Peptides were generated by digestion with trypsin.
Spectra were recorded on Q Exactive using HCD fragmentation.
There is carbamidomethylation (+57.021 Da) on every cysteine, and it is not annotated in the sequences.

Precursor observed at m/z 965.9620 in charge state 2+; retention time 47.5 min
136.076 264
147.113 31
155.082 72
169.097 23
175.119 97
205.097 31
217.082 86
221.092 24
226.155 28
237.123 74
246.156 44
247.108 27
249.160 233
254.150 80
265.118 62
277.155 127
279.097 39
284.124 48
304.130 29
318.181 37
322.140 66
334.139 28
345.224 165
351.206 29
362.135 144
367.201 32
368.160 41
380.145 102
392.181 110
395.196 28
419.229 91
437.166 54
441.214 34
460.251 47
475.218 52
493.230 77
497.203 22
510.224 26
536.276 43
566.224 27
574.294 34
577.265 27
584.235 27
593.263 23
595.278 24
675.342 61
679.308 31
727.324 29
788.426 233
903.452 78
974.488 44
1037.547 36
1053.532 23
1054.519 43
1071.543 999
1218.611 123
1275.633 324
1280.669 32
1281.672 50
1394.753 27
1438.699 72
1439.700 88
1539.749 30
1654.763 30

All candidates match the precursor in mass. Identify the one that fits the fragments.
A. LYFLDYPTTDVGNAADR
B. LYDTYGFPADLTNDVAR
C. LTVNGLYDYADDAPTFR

Answer: B

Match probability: 99%
Peak annotations:
immonium Y 136.076
int PA 169.097
y1+ 175.119
int GF 205.097
int DT 217.082
int YG 221.092
int TY-CO 237.123
y2+ 246.156
int TY-H2O 247.108
a2+ 249.160
int TY 265.118
b2+ 277.155
int YD 279.097
int PAD 284.124
int TYG-H2O 304.130
int TYG 322.140
y3+ 345.224
int YDT-H2O 362.135
int YGF 368.160
int YDT 380.145
b3+ 392.181
int DTYG 437.166
y4+ 460.251
b4-H2O+ 475.218
b4+ 493.230
y10++ 536.276
y5+ 574.294
y6+ 675.342
y7+ 788.426
y8+ 903.452
y9+ 974.488
y10-H2O+ 1053.532
y10-NH3+ 1054.519
y10+ 1071.543
y11+ 1218.611
y12+ 1275.633
y13+ 1438.699
y13+ M+1 1439.700
y14+ 1539.749
y15+ 1654.763